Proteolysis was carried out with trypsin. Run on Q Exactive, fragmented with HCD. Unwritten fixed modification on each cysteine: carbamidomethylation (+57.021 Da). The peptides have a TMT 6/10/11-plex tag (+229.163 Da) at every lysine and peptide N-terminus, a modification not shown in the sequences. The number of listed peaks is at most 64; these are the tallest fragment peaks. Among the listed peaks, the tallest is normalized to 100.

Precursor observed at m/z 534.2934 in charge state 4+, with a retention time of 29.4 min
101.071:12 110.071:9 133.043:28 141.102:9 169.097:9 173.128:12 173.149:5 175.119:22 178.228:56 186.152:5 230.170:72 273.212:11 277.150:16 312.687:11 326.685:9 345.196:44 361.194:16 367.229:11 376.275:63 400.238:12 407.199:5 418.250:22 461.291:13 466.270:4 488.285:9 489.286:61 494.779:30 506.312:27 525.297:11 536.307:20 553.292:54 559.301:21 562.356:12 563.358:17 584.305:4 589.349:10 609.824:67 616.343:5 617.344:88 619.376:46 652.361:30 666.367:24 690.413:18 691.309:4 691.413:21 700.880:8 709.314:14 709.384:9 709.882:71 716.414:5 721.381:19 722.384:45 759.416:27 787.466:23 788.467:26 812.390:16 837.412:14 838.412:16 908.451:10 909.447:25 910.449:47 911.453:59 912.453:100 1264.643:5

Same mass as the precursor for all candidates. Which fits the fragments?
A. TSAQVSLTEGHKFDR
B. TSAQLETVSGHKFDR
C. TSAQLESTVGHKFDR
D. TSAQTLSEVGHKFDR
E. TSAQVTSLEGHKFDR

Candidate A.

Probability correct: 0.90
Peak annotations: 175.119 -> y1 +R, 466.270 -> y5²⁺, 494.779 -> y6²⁺ +G, 559.301 -> y7²⁺ +E, 609.824 -> y8²⁺ +T, 666.367 -> y9²⁺ +L, 709.882 -> y10²⁺ +S, 759.416 -> y11²⁺ +V, 418.250 -> b2 +TS, 489.286 -> b3 +A, 617.344 -> b4 +Q, 716.414 -> b5 +V, 700.880 -> y10-H2O²⁺, 400.238 -> b2-H2O, 461.291 -> a3, 589.349 -> a4, 101.071 -> imm(Q), 110.071 -> imm(H), 230.170 -> whole tag